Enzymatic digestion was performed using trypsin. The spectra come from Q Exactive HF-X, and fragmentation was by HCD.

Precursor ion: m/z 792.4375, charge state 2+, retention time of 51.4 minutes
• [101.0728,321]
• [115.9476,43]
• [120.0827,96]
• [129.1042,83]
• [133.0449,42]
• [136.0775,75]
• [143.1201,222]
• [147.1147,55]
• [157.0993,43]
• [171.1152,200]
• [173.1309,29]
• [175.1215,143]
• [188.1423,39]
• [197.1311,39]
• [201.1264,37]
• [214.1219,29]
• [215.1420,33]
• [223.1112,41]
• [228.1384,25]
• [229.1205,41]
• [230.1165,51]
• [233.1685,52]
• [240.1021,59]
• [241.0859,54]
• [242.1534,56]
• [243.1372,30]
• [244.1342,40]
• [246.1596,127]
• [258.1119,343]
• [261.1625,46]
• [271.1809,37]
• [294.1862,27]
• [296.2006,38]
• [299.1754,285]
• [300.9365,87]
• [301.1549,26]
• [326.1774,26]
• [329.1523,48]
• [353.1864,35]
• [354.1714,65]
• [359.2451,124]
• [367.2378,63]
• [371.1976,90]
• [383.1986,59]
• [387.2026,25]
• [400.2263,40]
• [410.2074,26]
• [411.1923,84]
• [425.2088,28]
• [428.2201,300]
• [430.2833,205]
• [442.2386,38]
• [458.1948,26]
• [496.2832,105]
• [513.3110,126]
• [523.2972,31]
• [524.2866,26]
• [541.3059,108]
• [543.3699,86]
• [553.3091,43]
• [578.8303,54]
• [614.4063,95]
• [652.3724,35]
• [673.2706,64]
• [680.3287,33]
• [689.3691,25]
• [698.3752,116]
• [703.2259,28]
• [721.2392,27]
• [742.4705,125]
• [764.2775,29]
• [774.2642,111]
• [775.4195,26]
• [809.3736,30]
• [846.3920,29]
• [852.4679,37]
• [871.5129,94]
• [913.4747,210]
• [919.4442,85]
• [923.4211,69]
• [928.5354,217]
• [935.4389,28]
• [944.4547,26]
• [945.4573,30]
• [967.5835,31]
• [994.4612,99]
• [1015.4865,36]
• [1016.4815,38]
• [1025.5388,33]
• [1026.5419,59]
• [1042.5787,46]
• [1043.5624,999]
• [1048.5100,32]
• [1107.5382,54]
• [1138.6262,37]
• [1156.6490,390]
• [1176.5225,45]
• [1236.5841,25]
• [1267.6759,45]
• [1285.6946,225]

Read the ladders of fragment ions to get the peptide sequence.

Charge 2+ and m/z 792.4375 put the neutral mass of the precursor at 1582.860 Da.

Reading the y ions from the C-terminus, with water plus a proton (19.018) as the start:
y1 175.1215: +156.1037 = R
y2 246.1596: +71.0381 = A
y3 359.2451: +113.0855 = L/I
y4 430.2833: +71.0382 = A
y5 543.3699: +113.0866 = L/I
y6 614.4063: +71.0364 = A
y7 742.4705: +128.0642 = Q
y8 871.5129: +129.0424 = E
y9 928.5354: +57.0225 = G
y10 1043.5624: +115.0270 = perhaps D
y11 1156.6490: +113.0866 = L/I
y12 1285.6946: +129.0456 = E
End of the y ladder to MH+: 298.17 = a gap that this step does not resolve

b series read N-terminus first; origin at a proton (1.007):
b2 171.1152: +170.1079 = a mass that would fit A + V, or G + L/I
b3 299.1754: +128.0602 = Q
b4 428.2201: +129.0447 = E
b5 541.3059: +113.0858 = L/I

What the steps support is [170.1079]QEL[115.0270]GEQALALAR; they leave the rest open. L = Leu or Ile.

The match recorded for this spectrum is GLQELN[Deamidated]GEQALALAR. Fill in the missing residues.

The gap of 170.1079 is GL, calculated 170.106.
The gap of 115.0270 is N[Deamidated], calculated 115.027.
Peptide mass: 1582.831 Da (calculated).

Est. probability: 99%
Annotated peaks: 175.1215 y1+, 246.1596 y2+, 359.2451 y3+, 430.2833 y4+, 543.3699 y5+, 614.4063 y6+, 742.4705 y7+, 871.5129 y8+, 928.5354 y9+, 1043.5624 y10+, 1156.6490 y11+, 578.8303 y11++, 1285.6946 y12+, 171.1152 b2+, 299.1754 b3+, 428.2201 b4+, 541.3059 b5+, 1026.5419 y10-NH3+, 1267.6759 y12-H2O+, 698.3752 y13-H2O++, 410.2074 b4-H2O+, 411.1923 b4-NH3+, 523.2972 b5-H2O+, 143.1201 a2+, 271.1809 a3+, 400.2263 a4+, 513.3110 a5+, 201.1264 int. LN[Deamidated]-CO, 215.1420 int. EL-CO, 229.1205 int. LN[Deamidated], 230.1165 int. QE-CO, 240.1021 int. QE-H2O, 242.1534 int. LQ, 243.1372 int. EL, 258.1119 int. QE, 329.1523 int. EQA, 353.1864 int. LQE-H2O, 371.1976 int. LQE, 442.2386 int. EQAL, 101.0728 Imm-Q